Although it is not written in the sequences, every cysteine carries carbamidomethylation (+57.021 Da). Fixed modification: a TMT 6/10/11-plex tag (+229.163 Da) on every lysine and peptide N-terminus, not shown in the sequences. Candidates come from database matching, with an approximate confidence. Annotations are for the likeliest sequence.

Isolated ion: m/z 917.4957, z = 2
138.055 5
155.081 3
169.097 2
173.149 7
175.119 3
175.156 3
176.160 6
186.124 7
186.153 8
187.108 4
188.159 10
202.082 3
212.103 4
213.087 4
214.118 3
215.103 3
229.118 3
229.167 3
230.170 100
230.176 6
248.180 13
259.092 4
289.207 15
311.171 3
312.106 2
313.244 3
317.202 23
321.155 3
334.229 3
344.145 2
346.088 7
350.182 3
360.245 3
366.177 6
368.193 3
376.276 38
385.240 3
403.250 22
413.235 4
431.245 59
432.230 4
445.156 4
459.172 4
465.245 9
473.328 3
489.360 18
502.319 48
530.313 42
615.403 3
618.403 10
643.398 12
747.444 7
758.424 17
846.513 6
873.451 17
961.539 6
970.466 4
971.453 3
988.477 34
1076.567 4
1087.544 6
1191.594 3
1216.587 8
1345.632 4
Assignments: 186.124 = int(NV-CO); 187.108 = int(DV-CO); 214.118 = int(NV); 215.103 = int(DV); 229.118 = int(ID); 230.170 = whole tag; 259.092 = int(EE); 289.207 = a1+; 317.202 = b1+; 344.145 = int(IDD); 346.088 = int(DDD); 376.276 = y1+; 403.250 = a2+; 413.235 = b2-H2O+; 431.245 = b2+; 445.156 = int(DDDV); 459.172 = int(IDDD); 489.360 = y2+; 502.319 = a3+; 530.313 = b3+; 615.403 = a4+; 618.403 = y3+; 643.398 = b4+; 747.444 = y4+; 758.424 = b5+; 846.513 = y5+; 873.451 = b6+; 961.539 = y6+; 970.466 = b7-H2O+; 971.453 = b7-NH3+; 988.477 = b7+; 1076.567 = y7+; 1087.544 = b8+; 1191.594 = y8+; 1216.587 = b9+; 1345.632 = b10+
ID: SNVIDDDVEEIK
Est. probability: 0.99
Next best: n/a
Modifications: only the fixed ones
Elemental formula: C73[13C]8H134N16[15N]2O29
Precursor error: -0.3 ppm
Cleavages seen: 11 of 11
Protein: Signal transducing adapter molecule 2 (Stam2, Q5XHY7)
Residues: 272-283
Protein's organism: Rattus norvegicus
Residues the ladder does not order: none

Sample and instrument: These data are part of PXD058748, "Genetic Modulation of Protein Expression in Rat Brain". Sample organism: Rattus norvegicus. Sample conditions: material: whole brain. Proteins were subjected to digestion with trypsin. Spectra were recorded on Orbitrap Fusion using HCD fragmentation.